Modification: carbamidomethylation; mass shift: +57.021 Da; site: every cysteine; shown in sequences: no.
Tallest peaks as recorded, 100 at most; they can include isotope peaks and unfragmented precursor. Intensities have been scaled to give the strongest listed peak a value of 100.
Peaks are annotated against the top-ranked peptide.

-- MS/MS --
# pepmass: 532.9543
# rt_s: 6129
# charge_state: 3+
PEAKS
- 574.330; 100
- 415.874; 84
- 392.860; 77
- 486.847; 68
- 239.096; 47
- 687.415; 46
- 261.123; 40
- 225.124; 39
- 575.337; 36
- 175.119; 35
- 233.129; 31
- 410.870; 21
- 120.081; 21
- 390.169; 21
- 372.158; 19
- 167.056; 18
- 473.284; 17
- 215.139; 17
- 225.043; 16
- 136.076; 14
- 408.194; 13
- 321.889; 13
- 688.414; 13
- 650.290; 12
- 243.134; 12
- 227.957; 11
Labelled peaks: 175.119 (y1 +R) | 473.284 (y4 +QAV) | 574.330 (y5 +T) | 687.415 (y6 +L) | 243.134 (b2 +[+42.0106]-SL) | 390.169 (b3 +M[+15.9949]) | 650.290 (b5 +PY) | 225.124 (b2-H2O) | 372.158 (b3-H2O) | 215.139 (a2) | 233.129 (int(PY-CO)) | 261.123 (int(PY)) | 408.194 (int(PYF)) | 120.081 (F immonium) | 136.076 (Y immonium) | 575.337 (y5 isotope) | 688.414 (y6 isotope)
Ranking:
#1 [+42.0106]-SLM[+15.9949]PYFLLTQAVR: good, 85%
PTMs: acetylation on the N-terminus and oxidation on M3
Molecular formula: C74H117N17O20S
Matched intensity: 58%
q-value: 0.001
Stretches of unproven order: S1-L2, P4-Y5, F6-L7, Q10-V12

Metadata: The sample under study is from Homo sapiens. Recorded for this sample: strain: HCT116; material: cells; genotype: PSMD6-EGFP-3xFLAG knock-in (homozygous); treatment: formaldehyde cross-linking 0.2%; extract: anti-FLAG pull-down, FLAG peptide elution. The peptides result from digestion with trypsin. The instrument was Q Exactive, and the fragmentation method was HCD.